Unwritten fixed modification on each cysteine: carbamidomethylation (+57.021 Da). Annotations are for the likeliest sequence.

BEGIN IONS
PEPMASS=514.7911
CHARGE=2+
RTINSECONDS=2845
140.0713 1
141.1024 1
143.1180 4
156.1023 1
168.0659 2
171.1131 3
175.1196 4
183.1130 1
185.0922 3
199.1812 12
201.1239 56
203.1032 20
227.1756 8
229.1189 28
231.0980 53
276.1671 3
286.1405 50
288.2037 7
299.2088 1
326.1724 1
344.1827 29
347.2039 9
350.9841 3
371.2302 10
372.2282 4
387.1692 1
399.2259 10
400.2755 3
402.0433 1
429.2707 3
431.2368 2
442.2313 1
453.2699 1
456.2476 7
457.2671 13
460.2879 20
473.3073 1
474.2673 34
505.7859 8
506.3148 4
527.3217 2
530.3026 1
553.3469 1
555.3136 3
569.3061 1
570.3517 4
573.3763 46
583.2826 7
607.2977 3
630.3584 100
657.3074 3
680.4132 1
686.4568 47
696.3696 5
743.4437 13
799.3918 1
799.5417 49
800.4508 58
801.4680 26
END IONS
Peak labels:
ion	m/z
y6+	630.3584
a2+	201.1239
b3+	286.1405
y4+	474.2673
b2+	229.1189
y7+	743.4437
b4+	399.2259
a4+	371.2302
precursor-H2O++	505.7859
b5+	456.2476
y2+	288.2037
int(LG-CO)	143.1180
y7++	372.2282
y1+	175.1196
b6+	555.3136
int(LG)	171.1131
a6+	527.3217
Peptide: DLGLGVGELR [secure, 99%]
PTMs: none; Elemental formula: C44H77N13O15; Calculated mass: 1027.5662 Da; Precursor error: +1.4 ppm; Bonds covered: 7 of 9; Organism: Homo sapiens; Neutral mass: 1027.568 Da; Residues the ladder does not order: D1-L2, G7-E8

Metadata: The biological material was derived from Homo sapiens. The proteins were cleaved with trypsin. Note that fragmentation was by HCD.